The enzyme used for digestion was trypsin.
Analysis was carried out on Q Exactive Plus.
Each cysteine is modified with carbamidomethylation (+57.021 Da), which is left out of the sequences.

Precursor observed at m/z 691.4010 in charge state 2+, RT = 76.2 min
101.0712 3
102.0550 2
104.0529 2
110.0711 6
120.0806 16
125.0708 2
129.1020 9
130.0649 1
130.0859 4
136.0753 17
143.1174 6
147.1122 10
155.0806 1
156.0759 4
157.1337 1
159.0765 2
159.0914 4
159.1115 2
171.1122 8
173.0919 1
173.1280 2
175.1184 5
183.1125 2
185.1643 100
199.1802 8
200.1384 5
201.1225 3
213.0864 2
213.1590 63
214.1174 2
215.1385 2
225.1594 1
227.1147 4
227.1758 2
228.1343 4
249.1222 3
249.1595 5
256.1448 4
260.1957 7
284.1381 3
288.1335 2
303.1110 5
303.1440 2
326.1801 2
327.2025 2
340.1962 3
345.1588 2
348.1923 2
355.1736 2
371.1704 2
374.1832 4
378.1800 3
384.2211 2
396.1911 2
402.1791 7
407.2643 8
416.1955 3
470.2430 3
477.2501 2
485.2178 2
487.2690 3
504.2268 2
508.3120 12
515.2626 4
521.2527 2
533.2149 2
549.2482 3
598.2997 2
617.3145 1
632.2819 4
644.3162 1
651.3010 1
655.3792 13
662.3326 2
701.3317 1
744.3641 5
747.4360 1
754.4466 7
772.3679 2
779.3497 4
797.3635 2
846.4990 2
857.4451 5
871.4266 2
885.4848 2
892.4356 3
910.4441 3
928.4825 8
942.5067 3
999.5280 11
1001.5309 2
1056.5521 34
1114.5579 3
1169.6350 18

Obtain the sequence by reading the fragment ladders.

For the precursor at m/z 691.4010 in charge state 2+, the neutral mass is 1380.787 Da.

The y-ion series, read from the C-terminus, with a start of 19.018 (water plus a proton):
y1 147.1122: +128.0944 = K
y2 260.1957: +113.0835 = L/I
y3 407.2643: +147.0686 = F
y4 508.3120: +101.0477 = T
y5 655.3792: +147.0672 = F
y6 754.4466: +99.0674 = V
y7 885.4848: +131.0382 = M
y8 942.5067: +57.0219 = G
y9 999.5280: +57.0213 = G
y10 1056.5521: +57.0241 = G
y11 1169.6350: +113.0829 = L/I
Interval from the last y ion to the full peptide (MH+): 212.16 = perhaps L/I + V (order unknown)

The steps fix (212.16 Da)LGGGMVFTFLK, where a mass stands for residues that they leave open. L stands for leucine or isoleucine, which have the same mass.

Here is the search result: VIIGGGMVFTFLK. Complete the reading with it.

- VI: calculated 212.152, observed 212.16
The peptide's calculated mass is 1380.784 Da.

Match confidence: 99%
Matched peaks:
| m/z | ion |
|---|---|
| 104.0529 | imm. M |
| 120.0806 | imm. F |
| 129.1020 | y1-18 |
| 130.0859 | y1-17 |
| 143.1174 | internal IG-28 |
| 147.1122 | y1 |
| 171.1122 | internal IG |
| 185.1643 | a2 |
| 199.1802 | internal II-28 |
| 213.1590 | b2 |
| 227.1758 | internal II |
| 228.1343 | internal IGG |
| 249.1222 | internal FT |
| 260.1957 | y2 |
| 303.1110 | internal GGGM |
| 345.1588 | internal GGMV |
| 348.1923 | internal VFT |
| 378.1800 | internal MVF |
| 396.1911 | internal FTF |
| 407.2643 | y3 |
| 508.3120 | y4 |
| 655.3792 | y5 |
| 754.4466 | y6 |
| 885.4848 | y7 |
| 942.5067 | y8 |
| 999.5280 | y9 |
| 1056.5521 | y10 |
| 1169.6350 | y11 |